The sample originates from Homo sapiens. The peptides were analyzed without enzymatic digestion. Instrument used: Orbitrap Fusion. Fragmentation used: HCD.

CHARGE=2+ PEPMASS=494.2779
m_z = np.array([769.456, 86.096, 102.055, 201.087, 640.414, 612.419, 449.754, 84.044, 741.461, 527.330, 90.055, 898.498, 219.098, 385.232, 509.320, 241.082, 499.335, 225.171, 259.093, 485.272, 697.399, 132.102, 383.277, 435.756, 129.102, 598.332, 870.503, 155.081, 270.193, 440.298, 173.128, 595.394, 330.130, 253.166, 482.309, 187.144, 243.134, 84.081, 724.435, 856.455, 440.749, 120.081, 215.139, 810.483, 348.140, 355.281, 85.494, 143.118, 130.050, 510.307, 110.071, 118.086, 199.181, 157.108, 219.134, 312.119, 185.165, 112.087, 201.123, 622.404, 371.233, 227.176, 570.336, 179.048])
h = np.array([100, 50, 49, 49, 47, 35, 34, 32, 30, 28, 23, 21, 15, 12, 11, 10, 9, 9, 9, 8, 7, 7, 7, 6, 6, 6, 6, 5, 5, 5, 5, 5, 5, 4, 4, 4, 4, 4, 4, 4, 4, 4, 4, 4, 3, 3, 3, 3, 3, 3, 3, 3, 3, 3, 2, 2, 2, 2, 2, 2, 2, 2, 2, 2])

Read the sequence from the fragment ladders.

Precursor m/z 494.2779 at 2+ works out to 986.541 Da neutral mass.

y fragments, read from the C-terminus, starting with one water and one proton (19.018):
y1 90.055: +71.037 = A
y2 219.098: +129.043 = E
y3 348.140: +129.042 = E
From: last y ion; to: whole peptide (MH+); difference: 639.41 = a gap that this step does not resolve

b ladder, read from the N-terminal end, beginning with a proton (1.007):
b2 270.193: +269.186 = possibly L/I + R (order not shown)
b3 383.277: +113.084 = L/I
b4 440.298: +57.021 = G
b5 527.330: +87.032 = S
b6 640.414: +113.084 = L/I
b7 769.456: +129.042 = E
b8 898.498: +129.042 = E
Subtract the last b ion from the whole peptide (MH+, less water): 71.04 = A

These steps get as far as <269.186>LGSLEEA, leaving the gaps open. L is written for L/I.

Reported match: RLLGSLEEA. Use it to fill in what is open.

269.186: RL, 269.185 by calculation
Total: 986.540 Da calculated, 986.541 Da from the precursor.

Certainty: 99%
Peaks accounted for: y1 (90.06), y2 (219.10), y3 (348.14), b2 (270.19), b3 (383.28), b4 (440.30), b5 (527.33), b6 (640.41), b7 (769.46), b7(2+) (385.23), b8 (898.50), b8(2+) (449.75), y2-H2O (201.09), y3-H2O (330.13), b2-NH3 (253.17), b5-H2O (509.32), b5-NH3 (510.31), b6-H2O (622.40), b8-H2O(2+) (440.75), a3 (355.28), a5 (499.34), a6 (612.42), a7 (741.46), a8 (870.50), prec-H2O(2+) (485.27), int(SL-CO) (173.13), int(LL-CO) (199.18), int(SL) (201.12), int(LE-CO) (215.14), int(LL) (227.18), int(EE-H2O) (241.08), int(LE) (243.13), int(EE) (259.09), E-H2O immonium (84.04), L/I immonium (86.10), E immonium (102.06), R-NH3 immonium (112.09)